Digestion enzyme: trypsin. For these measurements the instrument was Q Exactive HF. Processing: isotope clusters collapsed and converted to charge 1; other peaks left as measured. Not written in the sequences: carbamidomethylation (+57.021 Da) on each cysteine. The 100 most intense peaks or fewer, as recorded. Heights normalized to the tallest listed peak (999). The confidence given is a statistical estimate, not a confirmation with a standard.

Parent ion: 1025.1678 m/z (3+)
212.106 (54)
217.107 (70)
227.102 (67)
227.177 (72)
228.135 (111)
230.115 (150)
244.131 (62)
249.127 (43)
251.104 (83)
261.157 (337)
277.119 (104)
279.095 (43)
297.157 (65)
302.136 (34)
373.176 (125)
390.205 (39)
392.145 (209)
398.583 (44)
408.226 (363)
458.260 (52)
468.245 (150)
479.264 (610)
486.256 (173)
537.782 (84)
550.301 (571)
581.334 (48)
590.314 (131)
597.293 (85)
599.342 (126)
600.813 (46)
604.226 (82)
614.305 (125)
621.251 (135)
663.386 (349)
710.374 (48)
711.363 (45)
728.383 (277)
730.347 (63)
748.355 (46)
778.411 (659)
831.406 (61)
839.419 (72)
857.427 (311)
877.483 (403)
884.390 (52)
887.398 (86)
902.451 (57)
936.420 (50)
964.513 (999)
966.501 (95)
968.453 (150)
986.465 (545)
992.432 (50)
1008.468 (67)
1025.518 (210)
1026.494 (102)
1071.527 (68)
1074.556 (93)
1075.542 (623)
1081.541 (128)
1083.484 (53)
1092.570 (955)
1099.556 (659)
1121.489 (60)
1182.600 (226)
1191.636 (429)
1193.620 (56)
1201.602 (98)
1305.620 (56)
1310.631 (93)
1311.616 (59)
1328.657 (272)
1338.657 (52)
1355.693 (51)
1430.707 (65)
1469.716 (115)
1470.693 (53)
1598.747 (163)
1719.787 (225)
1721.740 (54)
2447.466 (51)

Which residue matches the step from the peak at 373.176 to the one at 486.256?
The spacing of 113.080 matches leucine or isoleucine (L/I), whose residue mass is 113.084.

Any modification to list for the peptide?
No, there is none to report.

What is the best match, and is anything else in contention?
VGTDILEEEITQFEDYVQSVDIAAFNK
Confidence: confident, 99%

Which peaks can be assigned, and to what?
m/z 227.177: int. IL
m/z 228.135: int. VQ
m/z 230.115: int. TQ
m/z 244.131: y(2)-NH3
m/z 261.157: y(2)
m/z 277.119: int. FE
m/z 302.136: int. SVD
m/z 373.176: b(4)
m/z 392.145: int. FED
m/z 408.226: y(3)
m/z 458.260: a(5)
m/z 468.245: b(5)-H2O
m/z 479.264: y(4)
m/z 486.256: b(5)
m/z 537.782: y(10)-H2O 2+
m/z 550.301: y(5)
m/z 581.334: b(6)-H2O
m/z 599.342: b(6)
m/z 663.386: y(6)
m/z 710.374: b(7)-H2O
m/z 728.383: b(7)
m/z 778.411: y(7)
m/z 839.419: b(8)-H2O
m/z 857.427: b(8)
m/z 877.483: y(8)
m/z 964.513: y(9)
m/z 968.453: b(9)-H2O
m/z 986.465: b(9)
m/z 1074.556: y(10)-H2O
m/z 1075.542: y(10)-NH3
m/z 1081.541: b(10)-H2O
m/z 1092.570: y(10)
m/z 1099.556: b(10)
m/z 1182.600: b(11)-H2O
m/z 1191.636: y(11)
m/z 1310.631: b(12)-H2O
m/z 1311.616: b(12)-NH3
m/z 1328.657: b(12)
m/z 1469.716: y(13)
m/z 1598.747: y(14)
m/z 1719.787: b(15)